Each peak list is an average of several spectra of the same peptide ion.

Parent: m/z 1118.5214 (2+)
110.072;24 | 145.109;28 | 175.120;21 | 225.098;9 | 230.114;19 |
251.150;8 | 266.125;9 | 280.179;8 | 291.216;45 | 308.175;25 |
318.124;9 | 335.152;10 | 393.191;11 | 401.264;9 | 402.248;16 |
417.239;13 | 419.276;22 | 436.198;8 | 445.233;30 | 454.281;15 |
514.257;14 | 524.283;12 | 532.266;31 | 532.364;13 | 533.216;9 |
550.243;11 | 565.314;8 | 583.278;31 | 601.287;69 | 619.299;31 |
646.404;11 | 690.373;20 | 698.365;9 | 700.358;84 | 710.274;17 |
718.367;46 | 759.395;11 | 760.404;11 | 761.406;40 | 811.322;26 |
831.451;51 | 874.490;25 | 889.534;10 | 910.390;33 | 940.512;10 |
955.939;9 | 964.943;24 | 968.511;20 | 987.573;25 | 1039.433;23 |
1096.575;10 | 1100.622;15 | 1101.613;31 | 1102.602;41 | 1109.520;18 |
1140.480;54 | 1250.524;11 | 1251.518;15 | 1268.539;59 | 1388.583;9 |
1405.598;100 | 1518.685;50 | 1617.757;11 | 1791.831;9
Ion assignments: y1 +R (175.120), y2 +C[Carbamidomethyl] (335.152), y3 +T (436.198), y4 +N (550.243), y5 +C[Carbamidomethyl] (710.274), y6 +T (811.322), y7 +V (910.390), y8 +E (1039.433), y9 +T (1140.480), y10 +Q (1268.539), y11 +H (1405.598), y12 +L (1518.685), y13 +V (1617.757), y15 +SS (1791.831), y16²⁺ +H (964.943), b1 +[iTRAQ4plex]-Y (308.175), b2 +H (445.233), b3 +S (532.266), b4 +S (619.299), b5 +V (718.367), b6 +L (831.451), b7 +H (968.511), b8 +Q (1096.575), y2-NH3 (318.124), y4-NH3 (533.216), y10-H2O (1250.524), y10-NH3 (1251.518), y11-NH3 (1388.583), y16-H2O²⁺ (955.939), b3-H2O (514.257), b4-H2O (601.287), b5-H2O (700.358), a1 (280.179), a2 (417.239), a5 (690.373), a7 (940.512), p-H2O²⁺ (1109.520), HS internal (225.098), QT internal (230.114), LH internal (251.150), HQ internal (266.125), Imm-H (110.072), whole tag (145.109)
Suggested sequence: [iTRAQ4plex]-YHSSVLHQTEVTC[Carbamidomethyl]NTC[Carbamidomethyl]R [99%]
Residues whose order the peaks leave open: none

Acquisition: The material is from Plasmodium falciparum. The method of fragmentation was HCD.